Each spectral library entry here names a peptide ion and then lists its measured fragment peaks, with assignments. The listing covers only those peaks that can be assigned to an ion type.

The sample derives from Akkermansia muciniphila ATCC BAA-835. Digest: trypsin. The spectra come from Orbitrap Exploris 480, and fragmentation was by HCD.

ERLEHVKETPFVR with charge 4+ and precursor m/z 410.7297
110.071	18	imm H
120.081	9	imm F
175.119	28	y1
259.658	42	y4++
274.187	62	y2
333.170	20	b5++
374.867	10	b9+++
406.227	7	parent-H2O++++
406.476	7	parent-H2O++++ 13C
407.219	8	b10+++
421.255	100	y3
446.752	13	b7++
502.269	26	b8-H2O++
511.274	20	b8++
518.308	73	y4
528.276	22	b4
552.793	17	b9-H2O++
561.799	25	b9++
665.334	30	b5
736.411	12	a6
747.382	10	b6-NH3
764.403	22	b6
Match confidence: secure, 99%

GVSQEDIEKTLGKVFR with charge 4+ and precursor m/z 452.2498
129.102	100	a2
157.097	17	b2
175.119	3	y1
188.104	3	internal SQ-CO
216.098	23	internal SQ
245.077	3	internal ED
303.690	3	y5++
322.189	6	y2
410.757	3	y7++
421.256	9	y3
447.746	3	parent-H2O++++
448.000	3	parent-H2O++++ 13C
474.802	8	y8++
530.315	4	y9-H2O++
539.324	13	y9++
549.347	4	y4
550.633	12	y14+++
595.867	11	y10++
606.371	20	y5
653.380	21	y11++
708.896	11	y12-H2O++
717.901	47	y12++
719.453	9	y6
773.415	11	y13-NH3++
820.504	18	y7
948.602	6	y8
1077.651	4	y9
Match confidence: secure, 99%

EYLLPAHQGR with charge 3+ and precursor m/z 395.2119
102.055	3	a1
110.071	12	imm H
136.076	20	imm Y
141.102	8	internal PA-CO
169.097	6	internal PA
175.119	6	y1
199.180	15	internal LL-CO
227.175	3	internal LL
232.140	3	y2
249.132	28	y4++
265.118	16	a2
275.104	3	b2-H2O
284.651	12	y5++
293.113	2	b2
306.156	3	internal PAH
333.177	100	y6++
360.198	16	y3
388.186	5	b3-H2O
389.719	18	y7++
497.257	28	y4
568.294	27	y5
665.347	37	y6
Match confidence: secure, 99%

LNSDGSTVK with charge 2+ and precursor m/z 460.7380
129.102	85	y1-H2O
130.086	11	y1-NH3
147.113	25	y1
200.139	14	a2
211.107	18	b2-NH3
228.134	24	b2
246.182	9	y2
452.223	11	parent-NH3++
491.282	40	y5
606.310	19	y6
693.341	100	y7
789.377	11	y8-H2O
790.361	51	y8-NH3
807.385	78	y8
Match confidence: secure, 99%

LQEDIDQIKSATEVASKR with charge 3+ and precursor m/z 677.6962
175.119	11	y1
225.123	14	b2-NH3
242.150	35	b2
461.283	10	y4
538.807	8	y10++
560.351	10	y5
650.867	7	y12-NH3++
659.377	9	y12++
689.394	8	y6
716.891	17	y13++
773.433	15	y14++
790.442	13	y7
830.946	26	y15++
861.478	9	y8
886.466	17	y16-H2O++
895.470	100	y16++
948.510	33	y9
950.985	32	y17-NH3++
959.499	14	y17++
1076.606	23	y10
1189.687	6	y11
Match confidence: secure, 99%